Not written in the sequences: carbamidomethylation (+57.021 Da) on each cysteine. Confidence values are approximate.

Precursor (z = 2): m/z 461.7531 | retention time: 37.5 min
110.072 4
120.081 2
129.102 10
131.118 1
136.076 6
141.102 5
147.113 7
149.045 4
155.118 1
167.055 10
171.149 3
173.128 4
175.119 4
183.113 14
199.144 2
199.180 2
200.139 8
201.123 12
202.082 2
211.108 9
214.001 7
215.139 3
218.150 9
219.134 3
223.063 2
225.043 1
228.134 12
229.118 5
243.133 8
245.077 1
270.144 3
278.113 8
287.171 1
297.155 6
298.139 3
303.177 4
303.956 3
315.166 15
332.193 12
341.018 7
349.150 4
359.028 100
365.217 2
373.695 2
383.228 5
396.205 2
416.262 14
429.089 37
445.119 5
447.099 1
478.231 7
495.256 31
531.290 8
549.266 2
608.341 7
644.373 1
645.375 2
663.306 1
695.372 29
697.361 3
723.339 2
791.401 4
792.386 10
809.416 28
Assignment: INSIYNAK
Certainty: 0.99
Alternative assignments: n/a
Calculated monoisotopic mass: 921.4920 Da; Share of listed intensity explained: 45%; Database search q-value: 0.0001; From protein: DENN domain-containing protein 2B (Dennd2b, Q924W7)
What each peak is:
495.256	y(4)
695.372	y(6)
809.416	y(7)
315.166	b(3)
332.193	y(3)
228.134	b(2)
201.123	y(2)-NH3
792.386	y(7)-NH3
129.102	y(1)-H2O
211.108	b(2)-NH3
218.150	y(2)
278.113	internal YN
200.139	a(2)
608.341	y(5)
147.113	y(1)
478.231	y(4)-NH3
297.155	b(3)-H2O
136.076	immonium Y
349.150	internal YNA
791.401	y(7)-H2O
298.139	b(3)-NH3
202.082	internal NS
396.205	y(7)-H2O^2
287.171	a(3)

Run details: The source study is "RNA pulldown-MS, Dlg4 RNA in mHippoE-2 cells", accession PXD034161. The sample was taken from Mus musculus. The study seeks RNA-binding proteins that prefer m6A-modified RNA, using a biotinylated RNA bait from a known m6A site in the Dlg4 (PSD-95) mRNA 3'-UTR. Lysates of a mouse hippocampal cell line were pulled down with m6A-RNA, unmodified A-RNA or no RNA, and the eluates were compared by proteomics. The sample: strain: mHippoE-2; material: hippocampal cell line lysate; extract: RNA pulldown, streptavidin-agarose, biotin elution. Protease for the digest: trypsin. The data come from Q Exactive HF.